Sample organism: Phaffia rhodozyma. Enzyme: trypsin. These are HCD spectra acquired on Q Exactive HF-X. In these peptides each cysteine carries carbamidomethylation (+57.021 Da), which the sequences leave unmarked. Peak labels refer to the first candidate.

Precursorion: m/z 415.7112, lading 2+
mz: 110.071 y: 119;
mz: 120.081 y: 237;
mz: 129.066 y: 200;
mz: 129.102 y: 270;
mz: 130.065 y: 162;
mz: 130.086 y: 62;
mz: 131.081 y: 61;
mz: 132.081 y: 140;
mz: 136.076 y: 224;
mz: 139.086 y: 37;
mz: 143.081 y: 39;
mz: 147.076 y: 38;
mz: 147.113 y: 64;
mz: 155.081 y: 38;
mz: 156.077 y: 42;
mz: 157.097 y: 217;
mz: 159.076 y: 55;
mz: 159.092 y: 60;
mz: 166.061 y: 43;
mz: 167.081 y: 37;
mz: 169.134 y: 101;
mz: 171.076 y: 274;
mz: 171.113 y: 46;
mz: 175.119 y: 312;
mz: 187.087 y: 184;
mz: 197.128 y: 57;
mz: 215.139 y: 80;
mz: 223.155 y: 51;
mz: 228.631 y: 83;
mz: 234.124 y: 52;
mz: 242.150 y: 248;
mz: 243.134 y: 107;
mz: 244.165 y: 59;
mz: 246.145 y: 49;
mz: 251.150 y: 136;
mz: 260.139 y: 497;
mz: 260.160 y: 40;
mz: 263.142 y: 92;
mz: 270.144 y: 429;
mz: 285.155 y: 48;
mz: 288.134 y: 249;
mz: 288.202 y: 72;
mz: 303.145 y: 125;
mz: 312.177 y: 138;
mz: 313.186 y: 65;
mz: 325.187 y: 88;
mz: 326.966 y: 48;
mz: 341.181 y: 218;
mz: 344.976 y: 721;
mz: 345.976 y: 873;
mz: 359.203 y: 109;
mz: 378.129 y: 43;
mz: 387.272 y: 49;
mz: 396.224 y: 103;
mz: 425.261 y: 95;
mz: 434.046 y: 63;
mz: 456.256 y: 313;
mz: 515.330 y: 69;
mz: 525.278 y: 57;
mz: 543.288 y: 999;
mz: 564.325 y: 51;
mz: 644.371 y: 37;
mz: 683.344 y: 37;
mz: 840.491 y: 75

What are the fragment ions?
y1 +R (175.119) | y3 +PS (359.203) | y4 +P (456.256) | y4++ (228.631) | y5 +S (543.288) | b2 +TW (288.134) | y5-H2O (525.278) | y5-H2O++ (263.142) | a2 (260.139) | immonium W (159.092)

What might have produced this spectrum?
TWSPPSR
Reliability: good, 90%
Alternative assignments: n/a

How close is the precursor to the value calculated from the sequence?
Calculated m/z: 415.7114; error: -0.5 ppm.